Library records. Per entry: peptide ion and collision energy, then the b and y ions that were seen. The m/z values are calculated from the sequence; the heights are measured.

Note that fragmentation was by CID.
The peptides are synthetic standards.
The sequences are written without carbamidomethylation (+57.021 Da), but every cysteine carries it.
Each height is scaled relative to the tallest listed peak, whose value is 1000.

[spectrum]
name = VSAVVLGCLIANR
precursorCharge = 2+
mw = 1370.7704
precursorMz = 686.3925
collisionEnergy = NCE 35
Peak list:
258.14 : 60 b3
289.16 : 160 y2
357.21 : 190 b4
360.20 : 410 y3
373.70 : 40 y6++
402.21 : 10 y7++
456.28 : 170 b5
458.76 : 60 y8++
473.28 : 280 y4
508.29 : 50 y9++
557.82 : 180 y10++
569.37 : 600 b6
586.37 : 270 y5
593.34 : 190 y11++
626.39 : 120 b7
636.86 : 240 y12++
746.40 : 190 y6
786.42 : 220 b8
803.42 : 1000 y7
899.50 : 200 b9
916.50 : 550 y8
1012.59 : 300 b10
1015.57 : 200 y9
1083.62 : 170 b11
1114.64 : 20 y10
1185.68 : 30 y11
1197.67 : 50 b12

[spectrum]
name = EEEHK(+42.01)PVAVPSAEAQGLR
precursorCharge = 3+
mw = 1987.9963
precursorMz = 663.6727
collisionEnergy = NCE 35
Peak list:
259.09 : 10 b2
288.20 : 10 y2
345.22 : 40 y3
388.14 : 20 b3
446.21 : 20 b7++
464.75 : 1000 y9++
473.28 : 60 y4
481.73 : 190 b8++
514.28 : 110 y10++
531.27 : 520 b9++
544.32 : 60 y5
549.80 : 30 y11++
579.79 : 30 b10++
599.33 : 40 y12++
623.31 : 40 b11++
647.86 : 50 y13++
673.36 : 60 y6
695.30 : 20 b5
723.35 : 50 b13++
744.40 : 60 y7
758.87 : 60 b14++
792.35 : 10 b6
801.44 : 30 y15++
822.90 : 90 b15++
831.43 : 50 y8
851.41 : 30 b16++
865.96 : 40 y16++
891.42 : 20 b7
907.95 : 110 b17++
928.48 : 650 y9
930.48 : 50 y17++
962.46 : 100 b8
1027.55 : 40 y10
1061.53 : 410 b9

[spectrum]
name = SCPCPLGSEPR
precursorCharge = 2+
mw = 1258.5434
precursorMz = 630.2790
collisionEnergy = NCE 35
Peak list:
248.07 : 90 b2
272.17 : 30 y2
488.25 : 10 y4
505.15 : 40 b4
506.75 : 1000 y9++
545.27 : 40 y5
715.29 : 20 b6
755.40 : 140 y7
915.44 : 20 y8
988.39 : 30 b9
1012.49 : 500 y9